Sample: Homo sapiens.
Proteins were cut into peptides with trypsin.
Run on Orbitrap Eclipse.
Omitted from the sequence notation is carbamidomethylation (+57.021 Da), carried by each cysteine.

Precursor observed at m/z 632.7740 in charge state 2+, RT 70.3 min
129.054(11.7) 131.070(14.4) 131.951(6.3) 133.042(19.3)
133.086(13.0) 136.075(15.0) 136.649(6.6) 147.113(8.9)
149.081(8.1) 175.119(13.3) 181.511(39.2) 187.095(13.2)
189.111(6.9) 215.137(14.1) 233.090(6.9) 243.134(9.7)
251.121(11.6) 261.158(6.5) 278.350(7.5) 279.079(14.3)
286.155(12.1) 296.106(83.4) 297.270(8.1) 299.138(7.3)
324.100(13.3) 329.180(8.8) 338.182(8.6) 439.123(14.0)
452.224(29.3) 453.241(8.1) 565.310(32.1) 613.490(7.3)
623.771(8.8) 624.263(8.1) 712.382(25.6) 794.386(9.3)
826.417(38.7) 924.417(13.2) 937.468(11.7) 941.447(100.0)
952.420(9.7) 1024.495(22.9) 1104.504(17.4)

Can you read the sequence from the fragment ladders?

The precursor at m/z 632.7740, charge 2+, has a neutral mass of 1263.533 Da.

y ladder (C-terminus first), start = water + proton (19.018):
y1 175.119: +156.101 = R
y2 338.182: +163.063 = Y
y3 452.224: +114.042 = N
y4 565.310: +113.086 = L/I
y5 712.382: +147.072 = F
y6 826.417: +114.035 = N
y7 941.447: +115.030 = D
y8 1104.504: +163.057 = Y
From the last y ion to the whole peptide (MH+): 160.04 = C(+57.02)

b series, read from the N-terminus, starting from a proton (1.007):
b2 324.100: +323.093 = a gap that fits C(+57.02) + Y (order open)
b3 439.123: +115.023 = D

Match = CYDNFINYR, mass (calc.) = 1263.534 Da. Telling L from I takes more than these masses.

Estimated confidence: 99%
What each peak is: 133.042 [a1+], 136.075 [imm(Y)], 175.119 [y1+], 261.158 [internal FI], 296.106 [a2+], 324.100 [b2+], 338.182 [y2+], 439.123 [b3+], 452.224 [y3+], 565.310 [y4+], 623.771 [parent-H2O++], 624.263 [parent-NH3++], 712.382 [y5+], 826.417 [y6+], 924.417 [y7-NH3+], 941.447 [y7+], 1104.504 [y8+]